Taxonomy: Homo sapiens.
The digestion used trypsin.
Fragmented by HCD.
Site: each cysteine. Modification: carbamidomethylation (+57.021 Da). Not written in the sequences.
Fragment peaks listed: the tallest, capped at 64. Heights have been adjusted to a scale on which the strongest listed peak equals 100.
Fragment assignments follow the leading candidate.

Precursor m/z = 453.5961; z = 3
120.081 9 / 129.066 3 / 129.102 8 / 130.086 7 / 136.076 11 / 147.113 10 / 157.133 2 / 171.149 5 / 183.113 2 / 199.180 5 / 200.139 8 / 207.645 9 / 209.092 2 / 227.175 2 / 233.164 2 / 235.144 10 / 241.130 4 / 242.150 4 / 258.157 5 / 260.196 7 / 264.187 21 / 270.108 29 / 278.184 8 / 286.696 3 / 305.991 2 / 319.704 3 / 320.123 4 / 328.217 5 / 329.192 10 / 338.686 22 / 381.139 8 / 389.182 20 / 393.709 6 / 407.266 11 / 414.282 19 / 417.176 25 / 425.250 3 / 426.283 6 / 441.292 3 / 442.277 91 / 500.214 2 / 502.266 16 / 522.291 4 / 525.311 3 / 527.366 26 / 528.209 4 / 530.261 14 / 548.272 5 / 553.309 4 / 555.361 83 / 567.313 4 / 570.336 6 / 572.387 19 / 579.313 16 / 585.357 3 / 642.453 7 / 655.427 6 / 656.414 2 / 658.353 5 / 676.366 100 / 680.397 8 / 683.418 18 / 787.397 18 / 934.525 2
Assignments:
147.113  y1
260.196  y2
407.266  y3
522.291  y4
579.313  y5
676.366  y6
338.686  y6++
258.157  b2
329.192  b3
442.277  b4
555.361  b5
278.184  b5++
683.418  b6
129.102  y1-H2O
130.086  y1-NH3
658.353  y6-H2O
787.397  y7-NH3
393.709  y7-H2O++
241.130  b2-NH3
425.250  b4-NH3
414.282  a4
527.366  a5
655.427  a6
199.180  internal LL-CO
227.175  internal LL
242.150  internal LQ
270.108  internal PGD
320.123  internal GDF
417.176  internal PGDF
530.261  internal PGDFL
120.081  immonium F
Likeliest peptide: TRALLQPGDFLK
P(correct): 99%
Mass error: -3.9 ppm
Protein: Pleckstrin homology domain-containing family G member 5 (PLEKHG5, O94827)
Taxon: Homo sapiens
Order not fixed by the main ion series: T1-R2